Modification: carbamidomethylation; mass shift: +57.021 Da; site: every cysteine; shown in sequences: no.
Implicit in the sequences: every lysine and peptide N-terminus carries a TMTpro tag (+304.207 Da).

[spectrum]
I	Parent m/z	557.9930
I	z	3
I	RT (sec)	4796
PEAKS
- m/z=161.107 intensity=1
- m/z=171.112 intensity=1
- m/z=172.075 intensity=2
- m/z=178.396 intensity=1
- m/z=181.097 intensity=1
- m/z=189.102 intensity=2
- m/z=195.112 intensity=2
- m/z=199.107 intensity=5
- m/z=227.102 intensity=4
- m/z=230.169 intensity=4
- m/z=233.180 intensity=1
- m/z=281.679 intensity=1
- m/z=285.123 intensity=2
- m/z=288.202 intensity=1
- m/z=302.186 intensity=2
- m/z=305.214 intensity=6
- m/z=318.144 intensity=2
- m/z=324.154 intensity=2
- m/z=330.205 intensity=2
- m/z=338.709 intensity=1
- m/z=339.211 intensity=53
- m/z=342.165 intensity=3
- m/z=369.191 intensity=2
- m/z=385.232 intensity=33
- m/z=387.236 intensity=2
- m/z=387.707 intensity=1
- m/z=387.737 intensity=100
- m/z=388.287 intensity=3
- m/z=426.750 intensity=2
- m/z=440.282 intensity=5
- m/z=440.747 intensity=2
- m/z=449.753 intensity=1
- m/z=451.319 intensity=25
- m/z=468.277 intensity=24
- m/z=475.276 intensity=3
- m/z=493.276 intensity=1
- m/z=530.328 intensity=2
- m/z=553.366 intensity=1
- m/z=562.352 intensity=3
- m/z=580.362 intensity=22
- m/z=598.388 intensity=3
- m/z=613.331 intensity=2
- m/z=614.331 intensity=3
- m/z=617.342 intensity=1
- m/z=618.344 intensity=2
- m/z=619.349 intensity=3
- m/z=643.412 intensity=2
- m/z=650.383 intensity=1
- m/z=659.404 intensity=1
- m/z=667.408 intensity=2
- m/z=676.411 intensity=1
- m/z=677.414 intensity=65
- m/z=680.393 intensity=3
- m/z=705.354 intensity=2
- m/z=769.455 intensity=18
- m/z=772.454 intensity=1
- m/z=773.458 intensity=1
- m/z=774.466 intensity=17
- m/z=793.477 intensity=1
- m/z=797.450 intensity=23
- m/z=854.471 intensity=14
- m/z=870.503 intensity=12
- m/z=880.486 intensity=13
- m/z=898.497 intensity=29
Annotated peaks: 451.319 [y1]; 580.362 [y2]; 677.414 [y3]; 339.211 [y3 2+]; 774.466 [y4]; 387.737 [y4 2+]; 468.277 [b1]; 650.383 [b3]; 797.450 [b4]; 898.497 [b5]; 562.352 [y2-H2O]; 281.679 [y2-H2O 2+]; 659.404 [y3-H2O]; 330.205 [y3-H2O 2+]; 880.486 [b5-H2O]; 440.282 [a1]; 553.366 [a2]; 769.455 [a4]; 870.503 [a5]; 171.112 [internal-TP-CO]; 181.097 [internal-TP-H2O]; 195.112 [internal-PP]; 199.107 [internal-TP]; 227.102 [internal-PE]; 318.144 [internal-S[Dehydrated]FT]; 324.154 [internal-PPE]; 305.214 [cleaved tag]
Shortlist: {"YLS[Dehydrated]FTPPEK": "80%"}
Precursor neutral mass: 1670.957 Da

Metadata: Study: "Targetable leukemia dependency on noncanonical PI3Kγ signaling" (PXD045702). Species: Homo sapiens. The sample: extract: phosphopeptide enrichment (Fe-NTA). Digestion was done with trypsin. The mass spectrometer used was Orbitrap Fusion Lumos, with HCD as the fragmentation method.